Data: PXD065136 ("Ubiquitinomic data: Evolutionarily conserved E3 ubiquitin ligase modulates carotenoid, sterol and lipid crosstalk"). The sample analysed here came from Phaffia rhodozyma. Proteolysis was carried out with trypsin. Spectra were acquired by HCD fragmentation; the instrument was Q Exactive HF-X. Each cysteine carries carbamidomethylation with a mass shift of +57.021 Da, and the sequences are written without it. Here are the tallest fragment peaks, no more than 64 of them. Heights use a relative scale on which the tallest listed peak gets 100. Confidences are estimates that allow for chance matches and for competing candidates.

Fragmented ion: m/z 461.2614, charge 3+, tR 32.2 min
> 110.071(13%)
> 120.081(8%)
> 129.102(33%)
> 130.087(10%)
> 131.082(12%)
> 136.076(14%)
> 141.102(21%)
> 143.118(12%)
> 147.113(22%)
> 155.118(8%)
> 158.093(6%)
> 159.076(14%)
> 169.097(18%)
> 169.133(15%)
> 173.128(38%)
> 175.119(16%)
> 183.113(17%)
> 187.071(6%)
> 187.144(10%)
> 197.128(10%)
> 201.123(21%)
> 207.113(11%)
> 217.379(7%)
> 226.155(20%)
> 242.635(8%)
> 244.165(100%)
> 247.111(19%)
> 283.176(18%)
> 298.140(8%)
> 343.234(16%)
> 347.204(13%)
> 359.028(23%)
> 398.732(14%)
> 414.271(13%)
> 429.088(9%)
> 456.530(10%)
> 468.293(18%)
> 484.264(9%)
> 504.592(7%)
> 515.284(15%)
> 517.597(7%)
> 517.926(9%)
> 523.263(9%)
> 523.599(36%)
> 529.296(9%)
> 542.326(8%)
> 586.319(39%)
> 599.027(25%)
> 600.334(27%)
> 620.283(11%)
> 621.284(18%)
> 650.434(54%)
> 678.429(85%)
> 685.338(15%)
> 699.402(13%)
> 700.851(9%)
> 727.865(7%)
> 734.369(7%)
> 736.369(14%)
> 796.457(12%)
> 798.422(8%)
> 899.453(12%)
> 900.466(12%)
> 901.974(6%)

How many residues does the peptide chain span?
14 residues in total.

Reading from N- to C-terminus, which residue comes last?
The residue is lysine (K).

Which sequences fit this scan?
1. KSEVAAPVADAPVK: 95%

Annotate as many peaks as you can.
129.102 y1-H2O; 130.087 y1-NH3; 147.113 y1; 343.234 y3; 398.732 y8²⁺; 414.271 y4; 515.284 b5; 529.296 y5; 586.319 b6; 600.334 y6; 699.402 y7; 796.457 y8

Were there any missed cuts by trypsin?
Missed cleavage count: 1; located after K1.